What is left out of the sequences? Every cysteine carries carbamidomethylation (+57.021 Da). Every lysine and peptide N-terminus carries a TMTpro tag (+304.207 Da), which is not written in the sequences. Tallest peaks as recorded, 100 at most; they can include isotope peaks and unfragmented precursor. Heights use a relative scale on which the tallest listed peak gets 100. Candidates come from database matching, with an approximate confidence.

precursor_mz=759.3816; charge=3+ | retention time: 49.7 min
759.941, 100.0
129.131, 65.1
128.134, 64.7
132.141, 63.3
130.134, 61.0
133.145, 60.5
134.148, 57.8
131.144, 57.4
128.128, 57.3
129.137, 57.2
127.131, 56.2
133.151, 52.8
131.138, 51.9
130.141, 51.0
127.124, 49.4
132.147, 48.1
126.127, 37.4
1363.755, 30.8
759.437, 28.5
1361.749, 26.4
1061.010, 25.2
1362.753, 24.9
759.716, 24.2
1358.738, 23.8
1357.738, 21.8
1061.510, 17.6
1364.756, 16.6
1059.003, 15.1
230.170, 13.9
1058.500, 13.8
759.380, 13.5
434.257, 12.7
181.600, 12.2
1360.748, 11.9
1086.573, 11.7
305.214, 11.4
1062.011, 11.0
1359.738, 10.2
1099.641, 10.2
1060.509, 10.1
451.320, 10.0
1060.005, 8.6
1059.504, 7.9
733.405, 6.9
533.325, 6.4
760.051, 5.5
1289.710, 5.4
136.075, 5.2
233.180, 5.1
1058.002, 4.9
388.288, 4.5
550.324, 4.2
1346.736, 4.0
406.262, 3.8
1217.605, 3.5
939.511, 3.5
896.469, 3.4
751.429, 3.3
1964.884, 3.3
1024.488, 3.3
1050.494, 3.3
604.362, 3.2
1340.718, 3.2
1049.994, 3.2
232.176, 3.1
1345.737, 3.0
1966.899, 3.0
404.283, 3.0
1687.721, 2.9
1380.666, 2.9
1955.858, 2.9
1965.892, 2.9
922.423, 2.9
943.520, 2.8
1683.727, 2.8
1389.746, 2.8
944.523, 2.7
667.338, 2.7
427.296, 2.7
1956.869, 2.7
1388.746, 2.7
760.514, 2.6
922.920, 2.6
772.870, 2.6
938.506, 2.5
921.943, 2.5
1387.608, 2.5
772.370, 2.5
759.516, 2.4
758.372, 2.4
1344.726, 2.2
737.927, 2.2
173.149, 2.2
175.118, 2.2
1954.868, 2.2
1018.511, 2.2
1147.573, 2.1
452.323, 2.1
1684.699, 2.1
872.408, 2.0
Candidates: no peptide assigned
Measured neutral mass: 2275.123 Da

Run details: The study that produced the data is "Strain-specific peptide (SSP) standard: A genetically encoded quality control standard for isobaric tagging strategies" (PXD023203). Species of origin: Mus musculus. Conditions of this sample: material: liver; mixed channels: liver from 8 mouse strains (129S1/SvImJ, A/J, C57BL/6J, CAST/EiJ, NOD/ShiLtJ, NZO/HlLtJ, PWK/PhJ, WSB/EiJ). Peptides were generated by digestion with trypsin. Note that the data were acquired on Orbitrap Eclipse with HCD fragmentation.